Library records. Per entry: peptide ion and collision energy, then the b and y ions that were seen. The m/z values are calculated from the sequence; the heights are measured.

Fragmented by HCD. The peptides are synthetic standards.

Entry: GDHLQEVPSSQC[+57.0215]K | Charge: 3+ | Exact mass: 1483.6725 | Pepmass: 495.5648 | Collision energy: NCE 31
# MZ	Rel. Int.	assignment
706.319	1000	y6
353.663	660	y6 2+
680.300	657	b6
609.266	289	y5
551.257	226	b5
779.368	153	b7
423.199	112	b4
522.234	107	y4
310.115	91	b3
307.143	83	y2
147.113	66	y1
340.654	61	b6 2+
END

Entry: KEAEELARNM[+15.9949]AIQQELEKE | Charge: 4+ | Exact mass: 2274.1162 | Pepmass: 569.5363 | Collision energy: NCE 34
# MZ	Rel. Int.	assignment
630.306	1000	b11 2+
594.788	655	b10 2+
521.270	638	b9 2+
276.155	432	y2
396.861	299	b10 3+
686.848	299	b12 2+
148.060	261	y1
518.282	219	y4
647.325	181	y5
405.198	168	y3
587.267	142	b5
775.383	111	y6
750.877	110	b13 2+
258.145	100	b2
903.442	66	y7
458.225	60	b4
700.351	42	b6
347.849	42	b9 3+
388.195	39	y6 2+
329.182	38	b3
350.679	30	b6 2+
464.248	28	b8 2+
617.803	23	y10 2+
879.428	20	b15 2+
294.137	19	b5 2+
259.645	17	y4 2+
771.388	17	b7
452.225	16	y7 2+
814.907	16	b14 2+
543.607	16	b14 3+
420.540	13	b11 3+
544.285	10	y9 2+
927.489	10	b8
716.348	10	y18 3+
1016.526	10	y8
1041.532	8	b9
667.330	7	b17 3+
502.252	7	y12 3+
229.616	5	b4 2+
END

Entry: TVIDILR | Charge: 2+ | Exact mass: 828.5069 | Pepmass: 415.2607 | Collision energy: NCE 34
# MZ	Rel. Int.	assignment
629.398	1000	y5
401.287	391	y3
516.314	350	y4
201.123	259	b2
175.119	160	y1
728.466	40	y6
288.203	36	y2
314.207	11	b3
315.203	8	y5 2+
END